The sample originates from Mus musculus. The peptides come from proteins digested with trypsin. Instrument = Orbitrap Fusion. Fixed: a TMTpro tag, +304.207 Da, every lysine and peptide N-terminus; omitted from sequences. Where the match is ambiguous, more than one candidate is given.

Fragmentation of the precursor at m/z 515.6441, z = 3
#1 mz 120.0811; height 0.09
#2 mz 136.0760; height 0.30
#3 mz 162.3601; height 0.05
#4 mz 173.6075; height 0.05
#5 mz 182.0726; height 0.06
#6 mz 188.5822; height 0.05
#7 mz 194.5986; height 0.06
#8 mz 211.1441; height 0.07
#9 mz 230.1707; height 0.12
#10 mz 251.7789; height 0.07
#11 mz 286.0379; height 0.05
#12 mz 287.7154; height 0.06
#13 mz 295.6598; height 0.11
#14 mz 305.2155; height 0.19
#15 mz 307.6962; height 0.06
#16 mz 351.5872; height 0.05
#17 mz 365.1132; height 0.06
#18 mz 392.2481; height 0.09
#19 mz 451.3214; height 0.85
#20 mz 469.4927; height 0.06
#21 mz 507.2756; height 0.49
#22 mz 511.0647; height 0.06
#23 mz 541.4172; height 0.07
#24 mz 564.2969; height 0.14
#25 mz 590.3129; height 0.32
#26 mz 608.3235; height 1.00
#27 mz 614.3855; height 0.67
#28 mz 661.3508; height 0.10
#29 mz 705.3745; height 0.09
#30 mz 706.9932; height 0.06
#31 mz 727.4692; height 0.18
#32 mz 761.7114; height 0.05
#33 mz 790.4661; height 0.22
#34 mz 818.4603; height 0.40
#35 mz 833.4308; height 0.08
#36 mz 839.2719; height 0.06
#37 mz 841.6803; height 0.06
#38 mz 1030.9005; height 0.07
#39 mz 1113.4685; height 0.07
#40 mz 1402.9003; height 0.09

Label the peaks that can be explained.
- 451.3214: y1
- 614.3855: y2
- 307.6962: y2++
- 727.4692: y3
- 392.2481: b1
- 507.2756: b2
- 608.3235: b3
- 705.3745: b4
- 818.4603: b5
- 590.3129: b3-H2O
- 790.4661: a5
- 211.1441: PL internal
- 136.0760: Y immonium
- 305.2155: intact tag

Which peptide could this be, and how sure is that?
SDTPLIYK - confident

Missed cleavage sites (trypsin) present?
Zero.

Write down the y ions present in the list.
y1, y2 and y3.

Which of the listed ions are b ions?
b1, b2, b3, b4 and b5.